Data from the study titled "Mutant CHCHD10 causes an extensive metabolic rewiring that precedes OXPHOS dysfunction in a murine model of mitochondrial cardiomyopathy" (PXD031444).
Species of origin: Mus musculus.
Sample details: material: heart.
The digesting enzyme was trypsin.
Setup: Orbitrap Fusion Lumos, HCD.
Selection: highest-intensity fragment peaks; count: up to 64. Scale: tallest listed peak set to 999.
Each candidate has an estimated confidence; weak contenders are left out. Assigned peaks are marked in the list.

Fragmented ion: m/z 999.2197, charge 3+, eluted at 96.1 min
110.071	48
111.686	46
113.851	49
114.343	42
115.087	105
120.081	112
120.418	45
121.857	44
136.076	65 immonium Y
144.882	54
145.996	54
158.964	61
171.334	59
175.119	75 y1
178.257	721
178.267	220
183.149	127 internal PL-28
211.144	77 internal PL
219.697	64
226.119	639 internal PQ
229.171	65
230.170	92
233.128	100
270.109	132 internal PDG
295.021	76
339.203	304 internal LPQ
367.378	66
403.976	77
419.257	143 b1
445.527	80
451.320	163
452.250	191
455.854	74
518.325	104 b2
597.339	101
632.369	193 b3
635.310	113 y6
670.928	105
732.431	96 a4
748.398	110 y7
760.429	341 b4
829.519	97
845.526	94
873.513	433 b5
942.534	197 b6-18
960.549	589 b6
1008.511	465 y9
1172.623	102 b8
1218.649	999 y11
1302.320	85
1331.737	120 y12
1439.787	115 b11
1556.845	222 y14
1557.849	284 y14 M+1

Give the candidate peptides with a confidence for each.
[TMTpro]-NVNQLSPDGPLPQLPLPYINSSATR (0.90)